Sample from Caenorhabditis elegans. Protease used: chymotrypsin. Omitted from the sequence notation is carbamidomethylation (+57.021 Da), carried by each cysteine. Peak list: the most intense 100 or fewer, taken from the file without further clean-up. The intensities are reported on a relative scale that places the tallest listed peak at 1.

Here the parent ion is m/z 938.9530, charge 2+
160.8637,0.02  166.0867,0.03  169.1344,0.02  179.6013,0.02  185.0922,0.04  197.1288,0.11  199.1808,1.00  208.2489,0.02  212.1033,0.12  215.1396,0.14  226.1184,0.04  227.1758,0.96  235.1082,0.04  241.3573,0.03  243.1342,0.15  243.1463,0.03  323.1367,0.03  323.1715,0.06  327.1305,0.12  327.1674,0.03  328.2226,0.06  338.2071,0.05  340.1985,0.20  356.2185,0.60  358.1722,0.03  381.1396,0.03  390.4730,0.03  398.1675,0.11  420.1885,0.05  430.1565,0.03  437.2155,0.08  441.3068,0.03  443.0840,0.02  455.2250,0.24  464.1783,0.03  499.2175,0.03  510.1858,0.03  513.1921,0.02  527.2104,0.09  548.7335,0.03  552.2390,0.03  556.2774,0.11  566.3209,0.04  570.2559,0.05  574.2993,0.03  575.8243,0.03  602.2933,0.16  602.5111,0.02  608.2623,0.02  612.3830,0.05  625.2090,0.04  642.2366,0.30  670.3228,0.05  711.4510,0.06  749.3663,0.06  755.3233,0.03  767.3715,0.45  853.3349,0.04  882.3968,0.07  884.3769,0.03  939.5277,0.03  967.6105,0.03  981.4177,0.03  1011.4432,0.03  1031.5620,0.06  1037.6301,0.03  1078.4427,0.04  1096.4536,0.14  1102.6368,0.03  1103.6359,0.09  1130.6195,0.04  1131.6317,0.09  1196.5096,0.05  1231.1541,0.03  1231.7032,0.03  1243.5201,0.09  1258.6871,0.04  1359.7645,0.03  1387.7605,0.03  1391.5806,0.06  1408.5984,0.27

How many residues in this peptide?
16 residues in total.

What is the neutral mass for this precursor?
It is 1875.891 Da, since (m/z − 1.00728) × 2 gives that value.

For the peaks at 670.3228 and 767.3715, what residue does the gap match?
The gap equals 97.0487 and corresponds to proline (P), which has a residue mass of 97.0528.

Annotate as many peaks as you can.
mz,ion
166.0867,y1 +F
556.2774,y4 +KDF
670.3228,y5 +N
767.3715,y6 +P
882.3968,y7 +D
1011.4432,y8 +E
1196.5096,y10 +NA
1408.5984,y12 +PD
227.1758,b2 +LI
356.2185,b3 +E
749.3663,y6-H2O
1391.5806,y12-NH3
338.2071,b3-H2O
199.1808,a2
328.2226,a3
212.1033,PN internal
215.1396,IE-CO internal
243.1342,IE internal
243.1463,NK internal
327.1305,PDN internal
340.1985,PNK internal
358.1722,NKD internal
398.1675,PDNA internal
430.1565,DNAE internal
455.2250,DPNK internal
527.2104,PDNAE internal
602.2933,PNKDF internal
642.2366,PDNAED internal

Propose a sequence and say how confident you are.
LIEIPDNAEDPNKDFF (99%)

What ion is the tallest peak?
You are looking at a2 at m/z 199.1808, which corresponds to the first 2 residues (LI), charge 1+, minus CO.

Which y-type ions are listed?
y1, y4, y5, y6, y7, y8, y10 and y12.

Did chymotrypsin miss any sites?
2, located after L1 and F15.